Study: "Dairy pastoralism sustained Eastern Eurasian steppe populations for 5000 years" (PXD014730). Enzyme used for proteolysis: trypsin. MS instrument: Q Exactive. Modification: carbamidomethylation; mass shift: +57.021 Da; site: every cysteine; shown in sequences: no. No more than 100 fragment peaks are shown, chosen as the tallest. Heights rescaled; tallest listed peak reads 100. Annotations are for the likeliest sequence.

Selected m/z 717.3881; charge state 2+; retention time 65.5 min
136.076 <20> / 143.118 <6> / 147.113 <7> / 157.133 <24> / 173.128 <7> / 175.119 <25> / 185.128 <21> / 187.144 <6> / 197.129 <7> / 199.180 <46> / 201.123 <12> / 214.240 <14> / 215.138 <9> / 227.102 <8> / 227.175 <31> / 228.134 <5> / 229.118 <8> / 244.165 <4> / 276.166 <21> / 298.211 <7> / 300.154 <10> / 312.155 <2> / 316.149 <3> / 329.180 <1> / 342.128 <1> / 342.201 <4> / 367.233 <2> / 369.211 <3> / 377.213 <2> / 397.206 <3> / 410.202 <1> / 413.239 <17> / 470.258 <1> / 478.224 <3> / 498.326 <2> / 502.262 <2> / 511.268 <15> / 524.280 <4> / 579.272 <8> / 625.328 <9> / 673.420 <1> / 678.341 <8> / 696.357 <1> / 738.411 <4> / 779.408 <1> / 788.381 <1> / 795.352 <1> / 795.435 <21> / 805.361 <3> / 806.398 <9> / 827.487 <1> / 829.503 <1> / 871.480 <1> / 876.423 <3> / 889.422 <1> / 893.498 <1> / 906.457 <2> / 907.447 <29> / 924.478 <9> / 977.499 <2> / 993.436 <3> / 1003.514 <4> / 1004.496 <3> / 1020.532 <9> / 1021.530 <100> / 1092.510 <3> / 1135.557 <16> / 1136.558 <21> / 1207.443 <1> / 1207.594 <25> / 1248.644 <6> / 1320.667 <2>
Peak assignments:
internal LA-CO: 157.133
y1: 175.119
internal LA: 185.128
internal LT-CO: 187.144
internal LT-H2O: 197.129
a2: 199.180
internal LT: 215.138
internal PE: 227.102
b2: 227.175
y2: 276.166
b3: 298.211
internal LAD: 300.154
internal DPE: 342.128
y3: 377.213
internal LADP: 397.206
b4: 413.239
y9-H2O 2+: 502.262
y9 2+: 511.268
y4: 524.280
y5: 625.328
b7-H2O: 678.341
b7: 696.357
y6: 738.411
y7: 795.435
y8-NH3: 907.447
y8: 924.478
y9-H2O: 1003.514
y9-NH3: 1004.496
y9: 1021.530
y10: 1136.558
y11: 1207.594
y12: 1320.667
Proposed peptide: ILADPEGLTFTTR
Match probability: 99%
Mods: none
Calculated mass: 1432.7562 Da
Explained intensity: 73%
Bonds covered: 12 of 12
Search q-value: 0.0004
Observed mass: 1432.762 Da